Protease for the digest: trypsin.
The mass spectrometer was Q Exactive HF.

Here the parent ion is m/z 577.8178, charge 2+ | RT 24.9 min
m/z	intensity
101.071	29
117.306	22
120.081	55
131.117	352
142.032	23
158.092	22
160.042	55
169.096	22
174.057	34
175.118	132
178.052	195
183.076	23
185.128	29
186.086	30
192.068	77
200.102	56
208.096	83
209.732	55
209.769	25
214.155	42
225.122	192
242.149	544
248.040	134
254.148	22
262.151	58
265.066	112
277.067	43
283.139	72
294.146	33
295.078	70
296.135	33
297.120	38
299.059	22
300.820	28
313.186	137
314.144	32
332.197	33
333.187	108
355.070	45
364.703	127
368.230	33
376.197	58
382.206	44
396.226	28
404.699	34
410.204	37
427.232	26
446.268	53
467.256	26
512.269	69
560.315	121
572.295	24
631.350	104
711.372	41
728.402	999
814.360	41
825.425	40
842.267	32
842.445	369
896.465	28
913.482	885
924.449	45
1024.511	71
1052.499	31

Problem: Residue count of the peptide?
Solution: Number of residues: 11.

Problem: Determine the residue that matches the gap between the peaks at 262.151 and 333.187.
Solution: Difference 71.036, in line with alanine (A) (residue mass 71.037).

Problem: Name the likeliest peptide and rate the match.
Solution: LQANPANIASR
Confidence in the match: confident
Lower-ranked matches: none

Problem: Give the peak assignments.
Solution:
* 728.40 = y7
* 913.48 = y9
* 242.15 = b2
* 842.45 = y8
* 225.12 = b2-17
* 313.19 = b3
* 175.12 = y1
* 364.70 = y7(2+)
* 560.32 = y5
* 333.19 = y3
* 631.35 = y6
* 283.14 = ANP internal
* 1024.51 = y10-17
* 512.27 = y10-18(2+)
* 262.15 = y2
* 200.10 = QA internal
* 446.27 = y4
* 214.16 = a2
* 711.37 = y7-17
* 825.43 = y8-17
* 410.20 = b4-17
* 314.14 = QAN internal
* 186.09 = AN internal
* 101.07 = Imm-Q
* 185.13 = IA internal
* 427.23 = b4
* 467.26 = PANIA internal
* 158.09 = y1-17
* 169.10 = PA internal

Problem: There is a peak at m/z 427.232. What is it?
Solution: The peak at m/z 427.232 is assigned to b4, which represents the first 4 residues (LQAN), charge 1+.

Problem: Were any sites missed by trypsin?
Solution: Missed sites: 0.

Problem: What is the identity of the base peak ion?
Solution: That peak, m/z 728.402, is y7: the last 7 residues (PANIASR), charge 1+.